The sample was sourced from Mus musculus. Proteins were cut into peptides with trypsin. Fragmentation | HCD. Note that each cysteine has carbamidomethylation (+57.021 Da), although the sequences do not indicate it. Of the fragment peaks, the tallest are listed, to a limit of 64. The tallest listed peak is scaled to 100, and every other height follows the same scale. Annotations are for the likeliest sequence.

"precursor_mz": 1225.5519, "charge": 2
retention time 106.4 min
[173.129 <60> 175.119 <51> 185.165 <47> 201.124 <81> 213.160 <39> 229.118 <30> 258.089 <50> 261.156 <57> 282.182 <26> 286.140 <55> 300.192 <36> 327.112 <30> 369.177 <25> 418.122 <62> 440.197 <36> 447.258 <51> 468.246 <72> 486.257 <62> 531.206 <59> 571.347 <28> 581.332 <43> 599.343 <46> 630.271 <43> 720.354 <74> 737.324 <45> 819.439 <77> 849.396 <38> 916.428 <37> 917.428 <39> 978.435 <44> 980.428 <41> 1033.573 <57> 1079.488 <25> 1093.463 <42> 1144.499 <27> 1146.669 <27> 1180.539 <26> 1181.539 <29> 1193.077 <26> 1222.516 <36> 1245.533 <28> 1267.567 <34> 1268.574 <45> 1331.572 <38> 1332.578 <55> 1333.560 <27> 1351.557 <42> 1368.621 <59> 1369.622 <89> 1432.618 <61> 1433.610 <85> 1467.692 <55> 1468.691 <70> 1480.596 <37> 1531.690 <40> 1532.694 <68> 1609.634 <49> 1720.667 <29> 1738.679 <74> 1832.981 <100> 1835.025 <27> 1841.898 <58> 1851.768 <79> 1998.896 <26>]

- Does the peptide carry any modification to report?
  No modifications to list.

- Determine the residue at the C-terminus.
  Lysine (K).

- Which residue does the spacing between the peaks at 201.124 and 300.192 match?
  Taking the difference yields 99.068, in agreement with valine (V), residue mass 99.068.

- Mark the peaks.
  {"a2": 173.129, "b2": 201.124, "y2": 261.156, "b3-H2O": 282.182, "internal VEG": 286.140, "b3": 300.192, "y4": 447.258, "b5-H2O": 468.246, "b5": 486.257, "a6": 571.347, "b6-H2O": 581.332, "b6": 599.343, "y7": 720.354, "y8": 849.396, "y9": 978.435, "y10": 1093.463, "y11": 1222.516, "y12": 1351.557, "y13": 1480.596, "y14": 1609.634, "y15-H2O": 1720.667, "y15": 1738.679, "y16": 1851.768}

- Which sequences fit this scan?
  {"SIVEGIIEEEEEDEEGSESVNK": 0.99}

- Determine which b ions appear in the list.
  b2, b3, b5 and b6.

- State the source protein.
  Protein phosphatase methylesterase 1 (Ppme1, Q8BVQ5), residues 249 to 270.

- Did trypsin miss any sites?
  The peptide contains none.